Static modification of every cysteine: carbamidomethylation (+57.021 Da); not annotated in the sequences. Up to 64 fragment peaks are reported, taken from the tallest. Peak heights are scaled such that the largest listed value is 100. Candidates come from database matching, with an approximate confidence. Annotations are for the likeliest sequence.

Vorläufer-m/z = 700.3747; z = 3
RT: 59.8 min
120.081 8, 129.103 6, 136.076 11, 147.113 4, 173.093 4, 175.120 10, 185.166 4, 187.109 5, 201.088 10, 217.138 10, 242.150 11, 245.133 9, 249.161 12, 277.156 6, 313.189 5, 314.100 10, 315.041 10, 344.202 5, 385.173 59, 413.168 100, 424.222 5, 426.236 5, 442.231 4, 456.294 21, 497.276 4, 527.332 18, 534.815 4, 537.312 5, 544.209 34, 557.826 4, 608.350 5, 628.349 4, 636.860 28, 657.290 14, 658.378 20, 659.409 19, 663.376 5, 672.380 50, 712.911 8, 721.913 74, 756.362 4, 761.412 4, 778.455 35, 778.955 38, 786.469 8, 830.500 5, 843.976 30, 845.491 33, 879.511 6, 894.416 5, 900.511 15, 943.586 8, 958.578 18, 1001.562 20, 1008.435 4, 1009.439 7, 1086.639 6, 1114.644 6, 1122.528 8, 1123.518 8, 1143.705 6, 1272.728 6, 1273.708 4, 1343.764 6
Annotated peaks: 175.120 (y1) | 217.138 (internal MI-CO) | 245.133 (internal MI) | 314.100 (b3) | 344.202 (internal VMI) | 385.173 (a4) | 413.168 (b4) | 456.294 (y4) | 527.332 (y5) | 544.209 (b5) | 557.826 (y10++) | 608.350 (y11++) | 628.349 (y12-NH3++) | 636.860 (y12++) | 657.290 (b6) | 658.378 (y6) | 663.376 (y13-H2O++) | 672.380 (y13++) | 712.911 (y14-H2O++) | 721.913 (y14++) | 756.362 (b7) | 778.455 (y15++) | 778.955 (y15++ isotope) | 786.469 (y7) | 843.976 (y16++) | 900.511 (y8) | 1001.562 (y9) | 1114.644 (y10)
Leading candidate: (pyro)-QSDVMIVAGTLTNKMAPALR, 0.99
Modifications: cyclisation to pyroglutamate on the N-terminus
Molecular formula: C90H155N25O28S2
Intensity explained: 70%
Bonds covered: 15 of 19
Protein: NADH dehydrogenase [ubiquinone] iron-sulfur protein 7, mitochondrial (NDUFS7, O75251)
Location: 116-135
Order not shown by the fragments: Q1-D3, P17-L19

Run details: In terms of species, the sample is from Homo sapiens. Peptides were generated by digestion with trypsin. Fragmented using HCD.